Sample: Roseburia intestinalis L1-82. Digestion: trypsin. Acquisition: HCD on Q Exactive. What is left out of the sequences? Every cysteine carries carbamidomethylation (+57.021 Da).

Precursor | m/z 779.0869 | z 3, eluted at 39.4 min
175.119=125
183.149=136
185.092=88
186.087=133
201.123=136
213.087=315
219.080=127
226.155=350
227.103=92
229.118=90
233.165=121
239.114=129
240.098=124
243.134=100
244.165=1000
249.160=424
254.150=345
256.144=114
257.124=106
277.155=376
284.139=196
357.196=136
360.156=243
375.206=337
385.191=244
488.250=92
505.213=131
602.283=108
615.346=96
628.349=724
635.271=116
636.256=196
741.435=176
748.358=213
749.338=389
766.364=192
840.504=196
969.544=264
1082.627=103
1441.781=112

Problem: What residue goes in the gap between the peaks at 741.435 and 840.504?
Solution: The difference is 99.069, which corresponds to valine (V), residue mass 99.068.

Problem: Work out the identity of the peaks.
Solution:
185.092 int. PD-28
201.123 int. EV-28
213.087 int. PD
226.155 y2-18
229.118 int. EV
239.114 b2-18
240.098 b2-17
243.134 int. IE
244.165 y2
254.150 int. PGV
257.124 b2
357.196 y3-18
360.156 int. PDF
375.206 y3
385.191 b3
488.250 int. KPDF
505.213 b4-17
602.283 int. PDFIE
615.346 y11(2+)
628.349 y6
635.271 b5-18
636.256 b5-17
741.435 y7
748.358 b12(2+)
749.338 b6-17
766.364 b6
840.504 y8
969.544 y9
1082.627 y10
1441.781 y13

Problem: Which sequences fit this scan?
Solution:
1. QQQHMIKPDFIEVLPGVMPK 99%

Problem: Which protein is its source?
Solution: Glycerol uptake operon antiterminator regulatory protein (glpP, C7GAT0), residues 124 to 143.

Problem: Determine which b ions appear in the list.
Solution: b2, b3, b6 and b12.

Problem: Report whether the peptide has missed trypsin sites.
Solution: No missed cleavages.

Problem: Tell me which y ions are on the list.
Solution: y2, y3, y6, y7, y8, y9, y10, y11 and y13.